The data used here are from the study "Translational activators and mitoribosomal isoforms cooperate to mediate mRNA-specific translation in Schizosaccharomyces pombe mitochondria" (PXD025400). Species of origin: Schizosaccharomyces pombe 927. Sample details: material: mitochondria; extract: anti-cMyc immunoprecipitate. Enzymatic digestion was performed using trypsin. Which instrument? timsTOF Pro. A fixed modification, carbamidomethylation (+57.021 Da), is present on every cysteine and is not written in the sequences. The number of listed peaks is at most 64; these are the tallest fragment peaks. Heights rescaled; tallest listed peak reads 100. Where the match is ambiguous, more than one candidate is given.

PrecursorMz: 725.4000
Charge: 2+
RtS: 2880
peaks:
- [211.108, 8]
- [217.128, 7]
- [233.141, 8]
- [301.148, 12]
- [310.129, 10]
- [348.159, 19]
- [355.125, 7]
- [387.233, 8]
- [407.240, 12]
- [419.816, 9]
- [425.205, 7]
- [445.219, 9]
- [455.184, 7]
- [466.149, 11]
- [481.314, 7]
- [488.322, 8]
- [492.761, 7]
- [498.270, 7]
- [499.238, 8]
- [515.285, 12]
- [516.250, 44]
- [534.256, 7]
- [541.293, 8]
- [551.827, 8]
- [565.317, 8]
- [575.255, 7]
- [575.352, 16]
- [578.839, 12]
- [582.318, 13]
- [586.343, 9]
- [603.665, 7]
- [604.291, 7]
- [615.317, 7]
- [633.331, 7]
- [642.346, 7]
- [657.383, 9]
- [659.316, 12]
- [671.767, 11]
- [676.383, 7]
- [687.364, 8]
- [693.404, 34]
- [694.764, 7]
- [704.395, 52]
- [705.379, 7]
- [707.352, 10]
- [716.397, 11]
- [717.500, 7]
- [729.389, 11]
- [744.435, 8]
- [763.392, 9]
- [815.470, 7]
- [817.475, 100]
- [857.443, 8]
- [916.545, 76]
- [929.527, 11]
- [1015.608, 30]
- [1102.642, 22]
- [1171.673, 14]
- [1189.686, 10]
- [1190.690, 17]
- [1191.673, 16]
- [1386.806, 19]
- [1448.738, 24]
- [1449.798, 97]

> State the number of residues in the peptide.
Residues: 13.

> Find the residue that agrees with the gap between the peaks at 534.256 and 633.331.
It works out to 99.075, which fits valine (V) (residue mass 99.068).

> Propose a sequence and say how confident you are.
M[+15.9949]LSSVVLESNVKK - very high, 99%

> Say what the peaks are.
b3: 348.159
y4: 488.322
b5-H2O: 516.250
b5: 534.256
y10++: 551.827
y5: 575.352
y11-H2O++: 586.343
b6-H2O: 615.317
b6: 633.331
y6-NH3: 687.364
precursor-CH4SO++: 693.404
y6: 704.395
precursor-H2O++: 716.397
y7: 817.475
b8-H2O: 857.443
y8: 916.545
y9: 1015.608
y10: 1102.642
y11-H2O: 1171.673
y11: 1189.686
precursor: 1449.798

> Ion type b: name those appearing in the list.
b3, b5 and b6.